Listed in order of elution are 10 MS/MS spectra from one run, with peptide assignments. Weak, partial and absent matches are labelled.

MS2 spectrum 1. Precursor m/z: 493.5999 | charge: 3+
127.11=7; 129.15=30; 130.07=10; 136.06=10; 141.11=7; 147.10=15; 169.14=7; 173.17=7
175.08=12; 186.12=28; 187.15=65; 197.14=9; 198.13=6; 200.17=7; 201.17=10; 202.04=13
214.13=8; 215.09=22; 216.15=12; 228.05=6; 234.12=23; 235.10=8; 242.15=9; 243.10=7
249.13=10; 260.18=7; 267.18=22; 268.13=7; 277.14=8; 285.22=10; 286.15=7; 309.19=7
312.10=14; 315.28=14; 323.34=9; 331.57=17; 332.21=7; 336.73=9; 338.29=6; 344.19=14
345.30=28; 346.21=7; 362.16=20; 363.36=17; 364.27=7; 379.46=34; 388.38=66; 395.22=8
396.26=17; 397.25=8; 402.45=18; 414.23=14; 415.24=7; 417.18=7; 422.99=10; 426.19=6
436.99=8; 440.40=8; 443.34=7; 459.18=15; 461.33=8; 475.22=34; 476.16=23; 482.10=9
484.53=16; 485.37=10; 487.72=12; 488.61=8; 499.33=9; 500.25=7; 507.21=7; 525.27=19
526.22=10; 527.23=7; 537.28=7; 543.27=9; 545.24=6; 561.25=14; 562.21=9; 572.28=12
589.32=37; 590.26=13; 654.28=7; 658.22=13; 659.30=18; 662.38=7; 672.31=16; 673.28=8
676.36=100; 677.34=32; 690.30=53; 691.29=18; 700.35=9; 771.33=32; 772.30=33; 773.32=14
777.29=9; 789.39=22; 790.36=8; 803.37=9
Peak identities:
y1 +K 147.10
y2 +S 234.12
y3 +Q 362.16
y4 +L 475.22
y5 +N 589.32
y6 +S 676.36
y7 +I 789.39
y7++ 395.22
b2 +KK[Formyl] 285.22
b3 +E 414.23
b4 +F 561.25
b5 +E 690.30
b6 +I 803.37
b6++ 402.45
y3-H2O 344.19
y5-NH3 572.28
b2-H2O 267.18
b4-H2O 543.27
b5-H2O 672.31
parent-H2O+++ 487.72
y5 isotope 590.26
y6 isotope 677.34
b5 isotope 691.29
y7 isotope 790.36
Rank 1: KK[Formyl]EFEISNLQSK (0.40) or K[Formyl]KEFEISNLQSK (0.30) or [Formyl]-KKEFEISNLQSK (0.15)

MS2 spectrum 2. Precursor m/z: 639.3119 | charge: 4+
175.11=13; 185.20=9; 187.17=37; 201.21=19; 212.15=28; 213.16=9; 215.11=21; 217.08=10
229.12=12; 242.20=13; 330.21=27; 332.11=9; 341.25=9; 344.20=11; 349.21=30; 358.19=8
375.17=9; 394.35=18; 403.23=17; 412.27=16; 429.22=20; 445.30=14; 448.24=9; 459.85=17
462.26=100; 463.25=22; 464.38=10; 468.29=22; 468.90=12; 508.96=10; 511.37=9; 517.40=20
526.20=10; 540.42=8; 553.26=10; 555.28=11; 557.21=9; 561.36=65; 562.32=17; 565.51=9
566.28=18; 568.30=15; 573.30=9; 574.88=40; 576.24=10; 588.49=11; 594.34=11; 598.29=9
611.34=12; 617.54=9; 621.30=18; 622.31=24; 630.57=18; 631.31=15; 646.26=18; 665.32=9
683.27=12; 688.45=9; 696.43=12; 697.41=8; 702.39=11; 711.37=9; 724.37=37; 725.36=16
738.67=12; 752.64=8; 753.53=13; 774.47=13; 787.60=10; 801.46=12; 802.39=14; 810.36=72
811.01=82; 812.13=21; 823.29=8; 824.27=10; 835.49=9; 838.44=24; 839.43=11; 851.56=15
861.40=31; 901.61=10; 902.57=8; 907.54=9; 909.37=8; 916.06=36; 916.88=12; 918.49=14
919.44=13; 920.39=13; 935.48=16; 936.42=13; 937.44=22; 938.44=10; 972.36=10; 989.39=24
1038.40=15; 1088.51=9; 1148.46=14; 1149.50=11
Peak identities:
y1 +R 175.11
y3 +SS 349.21
y4 +L 462.26
y5 +V 561.36
y6 +Y 724.37
y7 +N 838.44
y8 +P 935.48
y12++ 688.45
b2 +TD 217.08
b3 +L 330.21
b7 824.27
b8 +L 937.44
b13++ 696.43
b15++ +LD 810.36
b17++ +PN 916.06
y3-NH3 332.11
y8-NH3 918.49
y4 isotope 463.25
y5 isotope 562.32
y6 isotope 725.36
y7 isotope 839.43
b8 isotope 938.44
Rank 1: TDLNHENLKGGDD[Dehydrated]LDPNYVLSSR (0.40) or TDLNHENLKGGD[Dehydrated]DLDPNYVLSSR (0.30) or TDLNHENLKGGDDLD[Dehydrated]PNYVLSSR (0.10)

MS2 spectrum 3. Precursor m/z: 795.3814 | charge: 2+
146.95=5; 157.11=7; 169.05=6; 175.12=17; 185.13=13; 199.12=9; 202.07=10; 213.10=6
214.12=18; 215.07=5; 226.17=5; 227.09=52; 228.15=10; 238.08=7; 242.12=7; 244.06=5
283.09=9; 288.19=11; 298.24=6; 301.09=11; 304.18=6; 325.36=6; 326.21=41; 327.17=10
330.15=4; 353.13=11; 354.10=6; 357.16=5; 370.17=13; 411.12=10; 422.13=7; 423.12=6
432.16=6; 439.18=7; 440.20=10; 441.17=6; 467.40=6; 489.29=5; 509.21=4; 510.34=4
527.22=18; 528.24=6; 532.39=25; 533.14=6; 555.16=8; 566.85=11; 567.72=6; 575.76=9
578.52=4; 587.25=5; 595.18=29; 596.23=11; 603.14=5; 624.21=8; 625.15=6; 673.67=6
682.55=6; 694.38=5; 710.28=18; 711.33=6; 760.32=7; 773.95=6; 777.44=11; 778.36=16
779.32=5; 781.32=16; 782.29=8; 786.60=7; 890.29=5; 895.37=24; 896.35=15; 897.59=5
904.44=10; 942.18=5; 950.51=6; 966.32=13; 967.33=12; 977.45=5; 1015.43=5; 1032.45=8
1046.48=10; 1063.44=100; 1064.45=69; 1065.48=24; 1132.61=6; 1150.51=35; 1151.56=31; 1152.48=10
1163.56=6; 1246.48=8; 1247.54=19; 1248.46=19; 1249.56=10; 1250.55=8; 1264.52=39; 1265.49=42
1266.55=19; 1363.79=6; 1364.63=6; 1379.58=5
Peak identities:
y1 +R 175.12
y2 +E 304.18
y3 +Q 432.16
y4 +Y 595.18
y5 +D 710.28
y6 +A 781.32
y7 +N 895.37
y8 +A 966.32
y9 +P 1063.44
y9++ 532.39
y10 +S 1150.51
y10++ 575.76
y11 +N 1264.52
b2 +[Formyl]-VV 227.09
b3 +V 326.21
b4 +N 440.20
b5 +S 527.22
b6 +P 624.21
y1-H2O 157.11
y9-NH3 1046.48
y10-H2O++ 566.85
y11-H2O 1246.48
y11-NH3 1247.54
b4-H2O 422.13
b5-H2O 509.21
b5-NH3 510.34
b10-H2O 977.45
a2 199.12
a3 298.24
b5 isotope 528.24
y4 isotope 596.23
y5 isotope 711.33
y6 isotope 782.29
y7 isotope 896.35
y9 isotope 1064.45
y10 isotope 1151.56
Rank 1: [Formyl]-VVVNSPANADYQER (0.80)

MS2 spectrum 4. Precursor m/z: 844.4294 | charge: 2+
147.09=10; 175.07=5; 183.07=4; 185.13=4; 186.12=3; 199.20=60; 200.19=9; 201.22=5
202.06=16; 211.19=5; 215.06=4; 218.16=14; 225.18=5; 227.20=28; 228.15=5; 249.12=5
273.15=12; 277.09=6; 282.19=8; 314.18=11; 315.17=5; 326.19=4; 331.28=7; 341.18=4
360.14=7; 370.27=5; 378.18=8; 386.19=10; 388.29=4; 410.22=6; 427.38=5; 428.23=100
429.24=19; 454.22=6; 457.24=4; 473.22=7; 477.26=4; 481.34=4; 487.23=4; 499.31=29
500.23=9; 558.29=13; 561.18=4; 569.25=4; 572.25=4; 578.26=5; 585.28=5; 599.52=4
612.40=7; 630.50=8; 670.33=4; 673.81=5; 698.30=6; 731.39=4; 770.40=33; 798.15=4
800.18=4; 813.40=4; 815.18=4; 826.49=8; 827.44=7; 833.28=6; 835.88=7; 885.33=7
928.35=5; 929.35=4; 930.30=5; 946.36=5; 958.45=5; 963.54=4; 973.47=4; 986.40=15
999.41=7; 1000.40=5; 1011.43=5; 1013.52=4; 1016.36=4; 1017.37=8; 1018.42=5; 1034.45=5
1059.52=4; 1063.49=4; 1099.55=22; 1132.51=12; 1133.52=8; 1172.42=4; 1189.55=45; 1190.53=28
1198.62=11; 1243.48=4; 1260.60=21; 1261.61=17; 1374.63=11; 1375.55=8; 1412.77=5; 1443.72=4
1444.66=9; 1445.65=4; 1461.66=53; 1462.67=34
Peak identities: none made
Rank 1: unidentified

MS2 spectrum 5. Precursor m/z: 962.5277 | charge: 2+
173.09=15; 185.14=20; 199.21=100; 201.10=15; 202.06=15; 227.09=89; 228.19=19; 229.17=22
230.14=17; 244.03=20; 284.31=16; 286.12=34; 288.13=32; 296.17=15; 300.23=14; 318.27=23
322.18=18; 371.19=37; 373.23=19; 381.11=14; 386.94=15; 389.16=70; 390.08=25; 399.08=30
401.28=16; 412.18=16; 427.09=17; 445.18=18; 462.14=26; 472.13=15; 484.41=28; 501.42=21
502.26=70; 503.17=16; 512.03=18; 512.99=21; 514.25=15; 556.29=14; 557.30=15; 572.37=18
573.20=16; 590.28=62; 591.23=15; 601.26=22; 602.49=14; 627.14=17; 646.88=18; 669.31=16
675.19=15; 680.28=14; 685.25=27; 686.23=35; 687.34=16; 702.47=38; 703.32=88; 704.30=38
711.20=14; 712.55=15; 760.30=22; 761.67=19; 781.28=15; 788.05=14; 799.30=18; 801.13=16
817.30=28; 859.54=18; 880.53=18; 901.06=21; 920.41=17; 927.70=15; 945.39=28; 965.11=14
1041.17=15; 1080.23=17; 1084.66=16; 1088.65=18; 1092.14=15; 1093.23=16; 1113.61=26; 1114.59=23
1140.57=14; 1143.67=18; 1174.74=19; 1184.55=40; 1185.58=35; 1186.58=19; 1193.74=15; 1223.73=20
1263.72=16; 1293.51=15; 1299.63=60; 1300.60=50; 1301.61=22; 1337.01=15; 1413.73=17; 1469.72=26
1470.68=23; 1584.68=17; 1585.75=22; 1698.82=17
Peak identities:
y3 +GNK 318.27
y4 +A 389.16
y5 +I 502.26
y6 +V 601.26
y7 +T 702.47
y11 1113.61
y11++ 557.30
y12 +A 1184.55
y13 +D 1299.63
y15 +GL 1469.72
y16 +D 1584.68
b2 +II 227.09
y3-H2O 300.23
y4-H2O 371.19
b3-H2O 322.18
a2 199.21
y4 isotope 390.08
y5 isotope 503.17
y11 isotope 1114.59
y12 isotope 1185.58
y13 isotope 1300.60
y15 isotope 1470.68
Rank 1: IILDGLDAD[Dehydrated]NTVTVIAGNK (0.55) or IILDGLDADNT[Dehydrated]VTVIAGNK (0.25) or IILDGLD[Dehydrated]ADNTVTVIAGNK (0.10)

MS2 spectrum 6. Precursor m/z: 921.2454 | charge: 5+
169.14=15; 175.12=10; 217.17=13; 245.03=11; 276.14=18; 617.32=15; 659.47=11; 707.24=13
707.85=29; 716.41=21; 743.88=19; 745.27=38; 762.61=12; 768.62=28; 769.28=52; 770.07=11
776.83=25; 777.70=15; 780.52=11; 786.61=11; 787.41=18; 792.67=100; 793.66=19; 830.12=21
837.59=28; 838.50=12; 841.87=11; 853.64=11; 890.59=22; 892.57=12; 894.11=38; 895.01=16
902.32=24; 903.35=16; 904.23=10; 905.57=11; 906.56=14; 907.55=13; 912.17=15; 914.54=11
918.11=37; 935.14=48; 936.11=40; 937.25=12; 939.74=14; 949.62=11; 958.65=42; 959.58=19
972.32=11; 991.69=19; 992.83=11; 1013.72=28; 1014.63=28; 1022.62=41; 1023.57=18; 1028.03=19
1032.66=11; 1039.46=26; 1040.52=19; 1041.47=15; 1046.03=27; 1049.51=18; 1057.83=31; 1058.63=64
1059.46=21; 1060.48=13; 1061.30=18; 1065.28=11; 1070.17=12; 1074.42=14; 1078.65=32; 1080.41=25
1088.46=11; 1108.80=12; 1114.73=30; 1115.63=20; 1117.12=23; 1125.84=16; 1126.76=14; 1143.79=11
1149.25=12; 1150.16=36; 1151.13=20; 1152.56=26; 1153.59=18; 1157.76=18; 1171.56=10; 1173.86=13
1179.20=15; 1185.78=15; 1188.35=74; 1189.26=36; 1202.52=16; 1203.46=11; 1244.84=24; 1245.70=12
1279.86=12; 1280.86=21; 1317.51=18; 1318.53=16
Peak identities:
y1 +R 175.12
y5 617.32
y6 +V 716.41
y7 +A 787.41
y8 +D 902.32
y9 +H 1039.46
y10 +Y 1202.52
y11 +D 1317.51
y11++ 659.47
y13++ +EL 780.52
y15++ +LN 894.11
y16++ +E 958.65
y17++ +Q 1022.62
y19++ +IA 1114.73
y20++ +A 1150.16
y21++ +A 1185.78
b8 972.32
b19++ 1117.12
b20++ +A 1152.56
b21++ +A 1188.35
b21+++ 792.67
b22++ +I 1244.84
b2-H2O 276.14
y8 isotope 903.35
y9 isotope 1040.52
y10 isotope 1203.46
y11 isotope 1318.53
Rank 1: [Formyl]-KHEAFESDLAAHQDRVEQIAAIAQELNELDYHDAVNVNDR (0.30) or K[Formyl]HEAFESDLAAHQDRVEQIAAIAQELNELDYHDAVNVNDR (0.30) or KHEAFES[Formyl]DLAAHQDRVEQIAAIAQELNELDYHDAVNVNDR (0.05)

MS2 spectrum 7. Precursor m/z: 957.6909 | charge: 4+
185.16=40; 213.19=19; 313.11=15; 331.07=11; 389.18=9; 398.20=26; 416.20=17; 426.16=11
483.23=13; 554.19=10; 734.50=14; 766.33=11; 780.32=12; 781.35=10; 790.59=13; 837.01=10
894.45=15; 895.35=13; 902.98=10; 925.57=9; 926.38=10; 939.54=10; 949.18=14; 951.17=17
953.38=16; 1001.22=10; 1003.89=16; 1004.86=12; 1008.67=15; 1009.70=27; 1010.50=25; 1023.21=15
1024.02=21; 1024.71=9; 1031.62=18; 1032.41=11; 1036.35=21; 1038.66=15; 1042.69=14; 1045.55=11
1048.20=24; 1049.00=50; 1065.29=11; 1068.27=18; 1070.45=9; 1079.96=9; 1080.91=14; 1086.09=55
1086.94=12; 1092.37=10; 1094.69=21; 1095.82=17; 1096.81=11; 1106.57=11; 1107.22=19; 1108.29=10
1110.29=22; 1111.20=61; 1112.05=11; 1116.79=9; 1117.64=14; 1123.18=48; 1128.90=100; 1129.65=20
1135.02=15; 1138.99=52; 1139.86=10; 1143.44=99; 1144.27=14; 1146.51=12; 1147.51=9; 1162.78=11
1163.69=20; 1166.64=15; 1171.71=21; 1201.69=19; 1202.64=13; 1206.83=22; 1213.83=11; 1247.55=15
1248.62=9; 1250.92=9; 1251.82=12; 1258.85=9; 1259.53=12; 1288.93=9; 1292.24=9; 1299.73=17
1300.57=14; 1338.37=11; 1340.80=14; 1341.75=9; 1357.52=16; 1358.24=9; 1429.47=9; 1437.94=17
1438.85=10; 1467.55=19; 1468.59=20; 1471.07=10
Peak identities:
y3 +LTR 389.18
y6 +FTE 766.33
y7 +Q 894.45
y8 +H 1031.62
y9 +D 1146.51
y10 +T 1247.55
y12++ +GY 734.50
y18++ 1094.69
y20++ +SH 1206.83
y21++ +W 1299.73
y27+++ 1086.09
y29+++ +GA 1128.90
b4 331.07
b18++ 951.17
b4-H2O 313.11
b5-H2O 426.16
b6-H2O 483.23
b7-H2O 554.19
y12 or b27++ 1467.55
y9 isotope 1147.51
y10 isotope 1248.62
Rank 1: EGSGIGAIDSNLDWSHNFTNMLGYTDHQFTELTR with an M+1 precursor (0.60) or EGSGIGAIDSNLDWSHN[Deamidated]FTNMLGYTDHQFTELTR (0.10) or EGSGIGAIDSNLDWSHNFTN[Deamidated]MLGYTDHQFTELTR (0.10)

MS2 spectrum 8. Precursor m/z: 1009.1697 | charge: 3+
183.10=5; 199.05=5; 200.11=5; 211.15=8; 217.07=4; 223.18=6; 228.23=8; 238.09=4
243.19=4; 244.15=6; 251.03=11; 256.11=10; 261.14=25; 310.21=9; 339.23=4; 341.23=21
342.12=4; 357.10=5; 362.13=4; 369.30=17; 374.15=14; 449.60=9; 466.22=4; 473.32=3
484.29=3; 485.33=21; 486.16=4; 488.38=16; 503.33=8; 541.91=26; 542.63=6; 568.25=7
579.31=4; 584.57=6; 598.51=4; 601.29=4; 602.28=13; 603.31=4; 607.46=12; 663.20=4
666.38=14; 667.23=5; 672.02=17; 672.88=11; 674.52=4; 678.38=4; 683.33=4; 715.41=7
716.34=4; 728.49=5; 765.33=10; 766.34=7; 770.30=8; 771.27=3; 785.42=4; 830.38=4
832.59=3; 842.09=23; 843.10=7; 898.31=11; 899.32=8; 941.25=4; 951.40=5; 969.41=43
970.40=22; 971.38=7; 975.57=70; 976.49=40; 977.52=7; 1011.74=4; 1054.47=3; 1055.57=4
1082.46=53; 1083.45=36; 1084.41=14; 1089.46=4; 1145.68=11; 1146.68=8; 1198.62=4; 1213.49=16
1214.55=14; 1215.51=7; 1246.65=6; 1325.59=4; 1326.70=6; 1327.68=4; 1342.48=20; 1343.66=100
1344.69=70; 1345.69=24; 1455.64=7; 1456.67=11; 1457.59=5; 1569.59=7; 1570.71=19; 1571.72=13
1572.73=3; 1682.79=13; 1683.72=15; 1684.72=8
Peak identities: none made
Rank 1: unknown

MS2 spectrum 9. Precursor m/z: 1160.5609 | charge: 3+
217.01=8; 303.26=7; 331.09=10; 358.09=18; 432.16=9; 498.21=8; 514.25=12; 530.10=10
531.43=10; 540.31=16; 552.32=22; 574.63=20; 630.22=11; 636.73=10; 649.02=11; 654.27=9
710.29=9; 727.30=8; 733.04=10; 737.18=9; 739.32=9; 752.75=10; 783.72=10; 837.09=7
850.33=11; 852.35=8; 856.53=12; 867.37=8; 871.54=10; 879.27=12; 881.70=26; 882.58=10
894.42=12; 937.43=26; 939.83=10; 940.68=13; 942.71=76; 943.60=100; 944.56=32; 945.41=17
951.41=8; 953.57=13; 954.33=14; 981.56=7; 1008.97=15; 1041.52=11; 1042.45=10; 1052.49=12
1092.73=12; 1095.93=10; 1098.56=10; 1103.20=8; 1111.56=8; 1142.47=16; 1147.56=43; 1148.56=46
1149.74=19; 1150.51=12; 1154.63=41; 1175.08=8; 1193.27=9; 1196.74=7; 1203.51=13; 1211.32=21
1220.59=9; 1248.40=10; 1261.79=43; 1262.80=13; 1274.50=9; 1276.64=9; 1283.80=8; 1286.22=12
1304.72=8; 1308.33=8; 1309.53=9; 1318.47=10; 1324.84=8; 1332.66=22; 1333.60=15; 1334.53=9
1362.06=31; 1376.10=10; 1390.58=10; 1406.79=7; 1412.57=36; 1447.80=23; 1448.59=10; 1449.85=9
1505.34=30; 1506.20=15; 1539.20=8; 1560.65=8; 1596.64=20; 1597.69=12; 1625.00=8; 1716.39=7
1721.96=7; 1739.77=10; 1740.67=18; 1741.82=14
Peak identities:
y2 +QR 303.26
y3 +E 432.16
y5 +VV 630.22
y7 +GY 850.33
y8 +S 937.43
y10 +PL 1147.56
y13 +GGA 1332.66
y15 +LD 1560.65
y17++ +PE 894.42
y18++ +P 942.71
y22++ 1211.32
y23++ +T 1261.79
y25++ +SI 1362.06
y26++ +T 1412.57
y28++ +DA 1505.34
b3 +IDE 358.09
b14 1596.64
b20++ 1103.20
y4-NH3 514.25
b10-H2O 1041.52
b17-H2O++ 951.41
y27++ or y14 1447.80
b10-H2O isotope 1042.45
y13 isotope 1333.60
b14 isotope 1597.69
Rank 1: IDEIDATSITISWEPPELDGGAPLSGYVVEQR plus a sodium ion in place of a proton (+21.982 Da), site not determined (0.90)

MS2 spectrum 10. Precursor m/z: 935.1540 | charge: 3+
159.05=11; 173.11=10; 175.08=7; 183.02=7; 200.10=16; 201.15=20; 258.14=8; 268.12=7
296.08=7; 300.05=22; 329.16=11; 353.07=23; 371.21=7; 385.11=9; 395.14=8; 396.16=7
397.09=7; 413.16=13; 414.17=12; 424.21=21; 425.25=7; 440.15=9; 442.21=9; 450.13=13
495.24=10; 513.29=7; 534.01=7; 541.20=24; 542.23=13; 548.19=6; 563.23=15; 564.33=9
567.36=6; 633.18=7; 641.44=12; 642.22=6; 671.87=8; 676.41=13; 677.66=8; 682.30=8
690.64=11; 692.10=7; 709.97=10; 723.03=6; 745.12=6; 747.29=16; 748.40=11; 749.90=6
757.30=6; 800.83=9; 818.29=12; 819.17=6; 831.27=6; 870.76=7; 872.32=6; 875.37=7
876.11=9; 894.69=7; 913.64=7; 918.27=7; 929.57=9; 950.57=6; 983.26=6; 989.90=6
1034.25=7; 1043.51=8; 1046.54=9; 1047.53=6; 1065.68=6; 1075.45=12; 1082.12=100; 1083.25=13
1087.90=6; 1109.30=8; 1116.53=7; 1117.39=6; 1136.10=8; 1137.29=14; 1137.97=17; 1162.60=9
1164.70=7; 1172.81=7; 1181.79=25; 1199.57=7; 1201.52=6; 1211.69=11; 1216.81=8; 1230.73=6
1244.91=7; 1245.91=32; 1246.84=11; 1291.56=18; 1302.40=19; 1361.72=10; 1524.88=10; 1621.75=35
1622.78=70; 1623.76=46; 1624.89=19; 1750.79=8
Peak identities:
y1 +R 175.08
y3 +FQ 450.13
y4 +L 563.23
y5 +L 676.41
y6 +A 747.29
y8 +IW 1046.54
y11 +AED 1361.72
y12 +Y 1524.88
y13 +P 1621.75
y14++ +K 875.37
y21++ 1216.81
b2 +EA 201.15
b4 +LG 371.21
b5 +A 442.21
b6 +A 513.29
b7 +Q 641.44
b2-H2O 183.02
b3-H2O 296.08
b4-H2O 353.07
b5-H2O 424.21
b6-H2O 495.24
a2 173.11
immonium W 159.05
b5-H2O isotope 425.25
y8 isotope 1047.53
Rank 1: EALGAAQPDSLKPYAEDIWALLFQR with an M+1 precursor (0.50) or EALGAAQ[Deamidated]PDSLKPYAEDIWALLFQR (0.05)

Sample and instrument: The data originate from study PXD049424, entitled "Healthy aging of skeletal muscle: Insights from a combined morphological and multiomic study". organism=Homo sapiens. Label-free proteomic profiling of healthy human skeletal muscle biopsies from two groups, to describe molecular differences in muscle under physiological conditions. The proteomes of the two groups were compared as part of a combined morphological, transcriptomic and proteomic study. Sample details: material: skeletal muscle biopsy; clinical group: healthy (no neuromuscular disorder); extract: whole tissue protein lysate, tryptic digest. The proteins underwent trypsin digestion. Setup: Orbitrap Fusion Lumos, HCD. Fragment tolerance: 0.5 m/z.